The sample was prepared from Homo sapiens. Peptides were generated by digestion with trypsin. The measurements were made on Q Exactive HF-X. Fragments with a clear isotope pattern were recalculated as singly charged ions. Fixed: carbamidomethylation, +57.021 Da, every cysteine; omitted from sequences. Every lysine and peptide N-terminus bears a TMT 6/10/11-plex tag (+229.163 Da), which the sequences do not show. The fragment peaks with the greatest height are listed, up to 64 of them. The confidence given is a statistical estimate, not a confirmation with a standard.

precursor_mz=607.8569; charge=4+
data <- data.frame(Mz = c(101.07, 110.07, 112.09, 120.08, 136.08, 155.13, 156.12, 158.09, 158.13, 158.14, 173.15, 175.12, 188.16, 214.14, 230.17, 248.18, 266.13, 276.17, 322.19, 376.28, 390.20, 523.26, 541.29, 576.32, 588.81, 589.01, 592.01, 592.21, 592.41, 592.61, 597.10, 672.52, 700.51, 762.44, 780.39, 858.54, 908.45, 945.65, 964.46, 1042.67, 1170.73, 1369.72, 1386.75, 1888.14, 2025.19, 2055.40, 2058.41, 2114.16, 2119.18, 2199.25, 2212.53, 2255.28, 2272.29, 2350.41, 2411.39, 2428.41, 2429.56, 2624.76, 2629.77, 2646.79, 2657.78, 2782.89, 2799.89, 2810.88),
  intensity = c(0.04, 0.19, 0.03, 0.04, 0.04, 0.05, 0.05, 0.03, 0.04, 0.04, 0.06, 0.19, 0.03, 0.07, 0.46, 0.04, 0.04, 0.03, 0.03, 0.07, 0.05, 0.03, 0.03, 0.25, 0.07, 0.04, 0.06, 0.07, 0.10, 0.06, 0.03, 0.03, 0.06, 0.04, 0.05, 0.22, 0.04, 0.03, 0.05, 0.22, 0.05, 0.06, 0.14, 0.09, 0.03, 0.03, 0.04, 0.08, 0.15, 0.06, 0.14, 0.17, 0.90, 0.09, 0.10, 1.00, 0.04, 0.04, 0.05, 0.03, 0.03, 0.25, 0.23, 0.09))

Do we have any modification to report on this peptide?
No modification to report.

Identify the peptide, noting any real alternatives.
LKVQDQMTKQHQTR (confidence 99%)

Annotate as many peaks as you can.
ion	m/z
imm Q	101.07
imm H	110.07
imm R-NH3	112.09
y_1-NH3	158.09
y_1	175.12
tag ion	230.17
y_2	276.17
y_4	541.29
a_2	672.52
b_2	700.51
b_5	1042.67
b_6	1170.73
y_9-NH3	1369.72
y_9	1386.75
b_10	1888.14
b_11	2025.19
precursor	2428.41

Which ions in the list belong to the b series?
b2, b5, b6, b10 and b11.

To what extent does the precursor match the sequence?
The calculated m/z equals 607.8570; accordingly, the error equals -0.2 ppm.

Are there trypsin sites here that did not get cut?
Cleavage was missed after K2 and K9, for a total of 2.